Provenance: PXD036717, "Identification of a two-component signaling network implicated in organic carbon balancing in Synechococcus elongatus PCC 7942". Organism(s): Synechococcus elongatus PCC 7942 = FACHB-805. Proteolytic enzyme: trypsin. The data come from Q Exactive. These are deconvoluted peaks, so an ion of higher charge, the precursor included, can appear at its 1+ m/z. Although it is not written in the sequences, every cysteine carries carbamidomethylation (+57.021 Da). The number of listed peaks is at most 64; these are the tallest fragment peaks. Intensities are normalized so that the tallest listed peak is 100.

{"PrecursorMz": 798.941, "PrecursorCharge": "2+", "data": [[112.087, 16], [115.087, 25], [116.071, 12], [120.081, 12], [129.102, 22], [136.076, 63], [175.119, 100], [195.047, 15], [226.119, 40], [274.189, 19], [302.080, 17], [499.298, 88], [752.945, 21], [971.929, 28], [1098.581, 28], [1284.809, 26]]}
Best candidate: RLSLIEEGAEPQVR
Assignment confidence: about even, 60%
Could also be: something unlisted [about even, 40%]
Fragment annotation: 112.087: R-NH3 immonium | 175.119: y1 | 226.119: int PQ | 274.189: y2 | 499.298: y4 | 1098.581: b10